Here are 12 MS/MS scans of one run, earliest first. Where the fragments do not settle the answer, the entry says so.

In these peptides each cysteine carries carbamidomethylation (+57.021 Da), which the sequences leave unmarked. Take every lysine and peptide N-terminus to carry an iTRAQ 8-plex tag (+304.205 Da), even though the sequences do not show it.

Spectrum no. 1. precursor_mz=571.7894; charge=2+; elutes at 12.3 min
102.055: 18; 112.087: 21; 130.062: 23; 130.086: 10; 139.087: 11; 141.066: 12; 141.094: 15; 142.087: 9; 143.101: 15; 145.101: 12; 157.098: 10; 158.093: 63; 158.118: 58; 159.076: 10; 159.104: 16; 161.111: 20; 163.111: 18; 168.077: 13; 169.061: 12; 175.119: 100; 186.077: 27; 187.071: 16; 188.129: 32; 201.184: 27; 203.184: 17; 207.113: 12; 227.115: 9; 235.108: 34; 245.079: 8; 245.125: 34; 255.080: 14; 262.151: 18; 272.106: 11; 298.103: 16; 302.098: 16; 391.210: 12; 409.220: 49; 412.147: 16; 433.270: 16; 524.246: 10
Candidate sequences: {"QGEDFSR": 0.99}
Fragment ions: y1 (175.119), y2 (262.151), y3 (409.220), y4 (524.246), b1 (433.270), y1-NH3 (158.093), y2-NH3 (245.125), y3-H2O (391.210), int. GED (302.098), imm(E) (102.055), imm(R-NH3) (112.087)

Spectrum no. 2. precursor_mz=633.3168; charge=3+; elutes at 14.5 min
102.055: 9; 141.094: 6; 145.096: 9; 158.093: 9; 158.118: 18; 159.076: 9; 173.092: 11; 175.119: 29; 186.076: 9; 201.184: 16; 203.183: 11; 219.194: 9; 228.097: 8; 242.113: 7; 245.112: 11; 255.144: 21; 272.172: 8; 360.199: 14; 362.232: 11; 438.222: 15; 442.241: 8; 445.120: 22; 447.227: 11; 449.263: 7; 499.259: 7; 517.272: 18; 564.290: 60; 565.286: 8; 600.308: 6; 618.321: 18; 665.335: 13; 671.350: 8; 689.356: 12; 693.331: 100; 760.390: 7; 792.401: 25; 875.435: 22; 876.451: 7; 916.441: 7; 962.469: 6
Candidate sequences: {"GSDEVTASSAATGTSPR": 0.99}
Fragment ions: y1 (175.119), y2 (272.172), y5 (517.272), y6 (618.321), y7 (689.356), y8 (760.390), b1 (362.232), b2 (449.263), b3 (564.290), b4 (693.331), b5 (792.401), y1-NH3 (158.093), y2-NH3 (255.144), y4-H2O (442.241), y5-H2O (499.259), y6-H2O (600.308), y7-H2O (671.350), y10-H2O (916.441), b6-H2O (875.435), a4 (665.335), int. TA-CO (145.096), int. AS (159.076), int. TA (173.092), imm(E) (102.055), b3 iso1 (565.286), b6-H2O iso1 (876.451)

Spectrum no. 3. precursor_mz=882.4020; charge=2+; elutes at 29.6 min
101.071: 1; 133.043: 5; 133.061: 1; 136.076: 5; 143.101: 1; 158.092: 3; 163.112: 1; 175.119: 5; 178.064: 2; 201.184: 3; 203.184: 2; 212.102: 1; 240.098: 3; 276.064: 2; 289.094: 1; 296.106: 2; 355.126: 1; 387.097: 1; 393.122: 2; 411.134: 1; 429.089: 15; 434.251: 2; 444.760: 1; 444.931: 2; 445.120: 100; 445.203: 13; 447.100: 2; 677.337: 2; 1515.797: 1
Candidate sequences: {"EQDCYSLCQTR": 0.90}
Fragment ions: y1 (175.119), b1 (434.251), b3 (677.337), y1-NH3 (158.092), imm(Q) (101.071), imm(C(cam)) (133.043), imm(Y) (136.076)

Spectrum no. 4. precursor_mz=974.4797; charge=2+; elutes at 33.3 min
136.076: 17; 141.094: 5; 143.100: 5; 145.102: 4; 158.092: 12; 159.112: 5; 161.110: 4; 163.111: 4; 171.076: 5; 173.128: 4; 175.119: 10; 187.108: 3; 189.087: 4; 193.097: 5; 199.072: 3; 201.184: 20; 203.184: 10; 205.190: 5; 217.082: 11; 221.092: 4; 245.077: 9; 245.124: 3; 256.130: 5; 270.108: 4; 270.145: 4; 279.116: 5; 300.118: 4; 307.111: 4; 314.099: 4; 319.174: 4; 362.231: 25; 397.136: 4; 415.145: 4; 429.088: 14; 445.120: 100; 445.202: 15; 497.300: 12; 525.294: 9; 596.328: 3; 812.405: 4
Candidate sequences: {"GYATDESTVSSVQGSR": 0.90}
Fragment ions: y1 (175.119), y3 (319.174), b1 (362.231), b2 (525.294), b3 (596.328), b5 (812.405), y1-NH3 (158.092), y2-NH3 (245.124), a2 (497.300), imm(Y) (136.076)

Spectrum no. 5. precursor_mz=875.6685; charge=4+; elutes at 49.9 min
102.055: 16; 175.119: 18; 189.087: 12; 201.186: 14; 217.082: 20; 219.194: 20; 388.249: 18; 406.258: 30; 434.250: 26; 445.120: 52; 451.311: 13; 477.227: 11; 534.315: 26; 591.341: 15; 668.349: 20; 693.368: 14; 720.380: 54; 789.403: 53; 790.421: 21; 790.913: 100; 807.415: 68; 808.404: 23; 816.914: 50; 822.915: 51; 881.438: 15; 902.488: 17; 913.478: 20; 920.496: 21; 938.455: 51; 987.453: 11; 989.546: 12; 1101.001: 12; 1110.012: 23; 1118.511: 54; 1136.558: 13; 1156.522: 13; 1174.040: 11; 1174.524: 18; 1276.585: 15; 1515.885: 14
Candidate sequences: {"TQGESISEQGSTDNESCTNSELNSPLVRR": 0.90}
Fragment ions: y1 (175.119), y12++ (693.368), y14++ (816.914), y15++ (881.438), y16++ (938.455), y20++ (1118.511), b1 (406.258), b2 (534.315), b3 (591.341), b4 (720.380), b5 (807.415), b6 (920.496), b8 (1136.558), y14-NH3++ (808.404), y17-NH3++ (987.453), y20-NH3++ (1110.012), y21-NH3++ (1174.040), b5-H2O (789.403), b6-H2O (902.488), int. ST (189.087), int. ES (217.082), imm(E) (102.055), y21-NH3++ iso1 (1174.524)

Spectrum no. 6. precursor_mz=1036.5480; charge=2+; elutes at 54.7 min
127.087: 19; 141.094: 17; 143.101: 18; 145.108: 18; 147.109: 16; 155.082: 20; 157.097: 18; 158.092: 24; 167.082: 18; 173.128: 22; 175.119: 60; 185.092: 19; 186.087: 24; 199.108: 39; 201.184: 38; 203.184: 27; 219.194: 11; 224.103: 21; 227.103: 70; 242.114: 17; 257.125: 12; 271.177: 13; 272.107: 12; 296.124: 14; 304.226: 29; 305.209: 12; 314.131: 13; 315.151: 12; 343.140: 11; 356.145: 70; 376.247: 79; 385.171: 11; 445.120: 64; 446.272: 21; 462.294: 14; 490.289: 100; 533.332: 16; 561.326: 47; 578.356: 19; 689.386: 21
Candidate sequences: {"ANAQIPEEVGPSEASLR": 0.90}
Fragment ions: y1 (175.119), y4 (446.272), b1 (376.247), b2 (490.289), b3 (561.326), b4 (689.386), y1-NH3 (158.092), y2-NH3 (271.177), a2 (462.294), a3 (533.332), int. GPS-H2O (224.103), int. GPS (242.114), int. PSE-H2O (296.124), int. PSE (314.131), int. PEE (356.145), int. PSEA (385.171), intact tag (305.209)

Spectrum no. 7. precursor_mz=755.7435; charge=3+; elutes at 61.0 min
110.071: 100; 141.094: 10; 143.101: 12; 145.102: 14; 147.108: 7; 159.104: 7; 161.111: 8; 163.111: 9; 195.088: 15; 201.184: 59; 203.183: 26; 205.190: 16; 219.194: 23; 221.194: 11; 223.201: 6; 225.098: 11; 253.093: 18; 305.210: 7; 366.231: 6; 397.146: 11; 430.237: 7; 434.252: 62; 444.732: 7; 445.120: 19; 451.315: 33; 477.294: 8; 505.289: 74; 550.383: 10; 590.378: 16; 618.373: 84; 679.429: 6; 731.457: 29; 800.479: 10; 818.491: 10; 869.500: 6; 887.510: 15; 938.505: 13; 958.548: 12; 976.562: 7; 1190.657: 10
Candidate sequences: {"EALLSSAVDHGSDEVK": 0.99}
Fragment ions: y1 (451.315), y2 (550.383), y3 (679.429), y6 (938.505), b1 (434.252), b2 (505.289), b3 (618.373), b4 (731.457), b5 (818.491), b7 (976.562), b9 (1190.657), b5-H2O (800.479), b6-H2O (887.510), b7-H2O (958.548), a2 (477.294), a3 (590.378), int. HG (195.088), int. DH-CO (225.098), int. DH (253.093), int. DHGS (397.146), imm(H) (110.071), intact tag (305.210)

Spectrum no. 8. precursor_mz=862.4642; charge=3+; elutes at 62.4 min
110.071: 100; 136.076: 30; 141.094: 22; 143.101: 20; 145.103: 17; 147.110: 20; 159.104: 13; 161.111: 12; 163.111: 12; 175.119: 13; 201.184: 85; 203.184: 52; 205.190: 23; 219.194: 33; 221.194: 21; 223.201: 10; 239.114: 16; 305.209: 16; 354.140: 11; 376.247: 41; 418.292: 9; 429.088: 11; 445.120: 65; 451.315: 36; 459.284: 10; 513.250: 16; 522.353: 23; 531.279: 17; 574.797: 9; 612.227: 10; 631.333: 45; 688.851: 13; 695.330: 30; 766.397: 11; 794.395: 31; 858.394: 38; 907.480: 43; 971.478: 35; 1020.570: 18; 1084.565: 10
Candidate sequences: {"AM[Oxidation]GDYLIVGVHTDEEIAK": 0.90}
Fragment ions: y1 (451.315), y2 (522.353), b1 (376.247), b4 (695.330), b5 (858.394), b6 (971.478), b7 (1084.565), b2-CH4SO (459.284), b4-CH4SO (631.333), b5-CH4SO (794.395), b6-CH4SO (907.480), b7-CH4SO (1020.570), int. HTD (354.140), imm(H) (110.071), imm(Y) (136.076), intact tag (305.209)

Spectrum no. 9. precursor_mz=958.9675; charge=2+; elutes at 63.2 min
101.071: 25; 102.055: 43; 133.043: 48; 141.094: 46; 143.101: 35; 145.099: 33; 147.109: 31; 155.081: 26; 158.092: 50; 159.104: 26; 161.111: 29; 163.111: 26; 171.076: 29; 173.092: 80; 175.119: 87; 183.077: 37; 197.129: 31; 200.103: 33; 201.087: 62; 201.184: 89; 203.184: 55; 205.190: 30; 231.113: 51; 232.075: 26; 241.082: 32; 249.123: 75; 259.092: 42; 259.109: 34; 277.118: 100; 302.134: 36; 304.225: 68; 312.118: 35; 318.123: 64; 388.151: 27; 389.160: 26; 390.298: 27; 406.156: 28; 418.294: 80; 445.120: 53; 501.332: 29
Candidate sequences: {"LTAEFEEAQSTACR": 0.60}
Fragment ions: y1 (175.119), b1 (418.294), y1-NH3 (158.092), y2-NH3 (318.123), y3-NH3 (389.160), b2-H2O (501.332), a1 (390.298), int. TAE (302.134), int. EFE-H2O (388.151), int. EFE (406.156), imm(Q) (101.071), imm(E) (102.055), imm(C(cam)) (133.043)

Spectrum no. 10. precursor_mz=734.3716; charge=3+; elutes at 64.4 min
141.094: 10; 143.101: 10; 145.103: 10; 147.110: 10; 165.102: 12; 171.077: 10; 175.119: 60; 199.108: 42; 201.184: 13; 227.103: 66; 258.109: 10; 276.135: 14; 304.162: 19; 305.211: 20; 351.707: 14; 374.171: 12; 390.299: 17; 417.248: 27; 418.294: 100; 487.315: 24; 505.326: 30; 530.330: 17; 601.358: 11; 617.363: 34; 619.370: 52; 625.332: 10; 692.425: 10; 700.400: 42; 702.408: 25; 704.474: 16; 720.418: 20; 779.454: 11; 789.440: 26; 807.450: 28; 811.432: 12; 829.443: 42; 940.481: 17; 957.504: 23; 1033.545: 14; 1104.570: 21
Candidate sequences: {"LSNTSPEFQEM[Oxidation]SLLER": 0.99}
Fragment ions: y1 (175.119), y2 (304.162), y3 (417.248), y4 (530.330), y5 (617.363), b1 (418.294), b2 (505.326), b3 (619.370), b4 (720.418), b5 (807.450), b7 (1033.545), y6-CH4SO (700.400), y7-CH4SO (829.443), y8-CH4SO (957.504), y9-CH4SO (1104.570), b2-H2O (487.315), b3-H2O (601.358), b4-H2O (702.408), b5-H2O (789.440), a1 (390.299), a4 (692.425), a5 (779.454), int. PE-CO (199.108), int. PE (227.103), int. QE (258.109), int. FQ (276.135), int. PEF (374.171), intact tag (305.211)

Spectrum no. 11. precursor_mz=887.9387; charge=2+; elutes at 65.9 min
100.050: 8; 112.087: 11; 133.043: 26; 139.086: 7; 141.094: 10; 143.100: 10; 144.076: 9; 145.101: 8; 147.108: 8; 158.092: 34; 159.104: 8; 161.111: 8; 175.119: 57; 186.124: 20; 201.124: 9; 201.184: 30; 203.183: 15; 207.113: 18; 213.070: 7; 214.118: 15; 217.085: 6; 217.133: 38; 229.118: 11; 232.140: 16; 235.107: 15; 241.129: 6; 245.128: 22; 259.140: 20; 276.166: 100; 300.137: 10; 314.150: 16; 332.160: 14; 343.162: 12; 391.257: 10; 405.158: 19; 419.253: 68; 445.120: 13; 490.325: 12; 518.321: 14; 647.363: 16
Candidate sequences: {"NVEVCPFSFDTR": 0.90}
Fragment ions: y1 (175.119), y2 (276.166), b1 (419.253), b2 (518.321), b3 (647.363), y1-NH3 (158.092), y2-NH3 (259.140), a1 (391.257), a2 (490.325), int. VE-CO (201.124), int. FS-CO (207.113), int. DT (217.085), int. PF-CO (217.133), int. VE (229.118), int. FS (235.107), int. PF (245.128), int. PFS-H2O (314.150), int. PFS (332.160), int. CPF (405.158), imm(R-NH3) (112.087), imm(C(cam)) (133.043)

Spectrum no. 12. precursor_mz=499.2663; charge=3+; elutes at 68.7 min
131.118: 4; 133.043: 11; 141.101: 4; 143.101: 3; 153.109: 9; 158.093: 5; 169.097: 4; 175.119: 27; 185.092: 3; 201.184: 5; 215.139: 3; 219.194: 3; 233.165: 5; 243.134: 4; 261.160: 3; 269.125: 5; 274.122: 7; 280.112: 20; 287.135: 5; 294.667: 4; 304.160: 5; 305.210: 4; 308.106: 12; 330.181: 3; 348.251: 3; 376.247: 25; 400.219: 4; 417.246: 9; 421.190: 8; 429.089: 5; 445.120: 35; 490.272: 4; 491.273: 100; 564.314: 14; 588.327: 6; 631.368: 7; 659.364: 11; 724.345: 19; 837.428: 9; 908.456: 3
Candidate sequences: {"ADPALCFLER": 0.99}
Fragment ions: y1 (175.119), y2 (304.160), y3 (417.246), y4 (564.314), y5 (724.345), y6 (837.428), y7 (908.456), b1 (376.247), b2 (491.273), b3 (588.327), b4 (659.364), y1-NH3 (158.093), y2-NH3 (287.135), y3-NH3 (400.219), a1 (348.251), a4 (631.368), int. PA-CO (141.101), int. PA (169.097), int. LE-CO (215.139), int. FL-CO (233.165), int. LE (243.134), int. FL (261.160), int. LC (274.122), int. CF-CO (280.112), int. CF (308.106), int. LCF (421.190), imm(C(cam)) (133.043), intact tag (305.210)

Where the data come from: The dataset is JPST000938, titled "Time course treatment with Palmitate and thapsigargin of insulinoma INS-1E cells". Origin (species): Rattus rattus. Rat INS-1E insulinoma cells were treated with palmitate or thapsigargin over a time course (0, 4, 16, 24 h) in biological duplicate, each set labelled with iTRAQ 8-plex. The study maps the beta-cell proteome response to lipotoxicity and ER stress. Conditions of this sample: material: INS-1E insulinoma cells; strain: INS-1E. Digestion of the proteins employed trypsin. The instrument in this experiment was LTQ Orbitrap Velos; ions were fragmented by HCD.